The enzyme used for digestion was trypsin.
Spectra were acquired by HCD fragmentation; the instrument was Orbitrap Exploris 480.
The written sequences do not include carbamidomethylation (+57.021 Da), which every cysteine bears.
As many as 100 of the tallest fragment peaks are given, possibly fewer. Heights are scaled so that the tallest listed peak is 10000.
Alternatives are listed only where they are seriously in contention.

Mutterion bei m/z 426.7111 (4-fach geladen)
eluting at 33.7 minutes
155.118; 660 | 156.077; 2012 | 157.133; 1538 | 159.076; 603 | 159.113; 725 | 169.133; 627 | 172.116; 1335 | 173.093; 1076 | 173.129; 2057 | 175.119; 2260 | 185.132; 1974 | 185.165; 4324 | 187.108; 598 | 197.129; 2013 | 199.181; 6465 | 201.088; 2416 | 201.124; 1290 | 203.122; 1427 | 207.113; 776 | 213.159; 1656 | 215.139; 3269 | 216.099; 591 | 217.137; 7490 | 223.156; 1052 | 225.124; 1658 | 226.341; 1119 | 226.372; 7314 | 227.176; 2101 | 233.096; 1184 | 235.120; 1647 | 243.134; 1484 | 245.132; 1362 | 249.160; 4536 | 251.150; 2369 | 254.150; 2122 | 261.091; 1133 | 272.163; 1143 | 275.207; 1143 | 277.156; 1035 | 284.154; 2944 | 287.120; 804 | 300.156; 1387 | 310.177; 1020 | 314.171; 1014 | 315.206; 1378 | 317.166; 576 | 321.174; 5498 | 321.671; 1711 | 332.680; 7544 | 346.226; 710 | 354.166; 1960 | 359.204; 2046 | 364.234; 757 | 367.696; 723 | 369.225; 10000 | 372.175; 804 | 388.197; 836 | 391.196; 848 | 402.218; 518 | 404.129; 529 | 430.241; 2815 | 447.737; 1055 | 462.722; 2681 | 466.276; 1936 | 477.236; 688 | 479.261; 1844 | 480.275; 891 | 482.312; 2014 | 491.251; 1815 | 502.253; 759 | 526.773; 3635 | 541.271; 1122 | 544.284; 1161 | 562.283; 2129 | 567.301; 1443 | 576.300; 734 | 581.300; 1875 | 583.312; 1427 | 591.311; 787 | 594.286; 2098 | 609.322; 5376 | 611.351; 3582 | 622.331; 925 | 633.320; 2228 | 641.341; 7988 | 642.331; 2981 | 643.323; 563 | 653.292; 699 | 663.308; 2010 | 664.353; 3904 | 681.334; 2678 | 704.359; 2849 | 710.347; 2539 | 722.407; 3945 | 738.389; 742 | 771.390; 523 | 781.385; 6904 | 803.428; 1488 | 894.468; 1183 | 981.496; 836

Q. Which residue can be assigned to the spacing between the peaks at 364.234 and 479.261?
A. That is a gap of 115.027, so it matches aspartate (D) (residue mass 115.027).

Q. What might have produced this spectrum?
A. HLLDDSVMEPHAPSR (very strong, 99%)

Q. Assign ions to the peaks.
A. y1+ 175.119, y4-NH3++ 207.113, a2+ 223.156, b2+ 251.150, y5++ 284.154, y6++ 332.680, b3-H2O+ 346.226, y3+ 359.204, b3+ 364.234, y7-H2O++ 388.197, y4+ 430.241, y8++ 462.722, b4+ 479.261, y5+ 567.301, b5+ 594.286, b6-H2O+ 663.308, y6+ 664.353
Looks chimeric with: YLAEVAAGDDKK [z=3] - y2+ 275.207, b2+ 277.156, b4+ 477.236, y5+ 562.283, b5+ 576.300, y6+ 633.320, y7+ 704.359, y8+ 803.428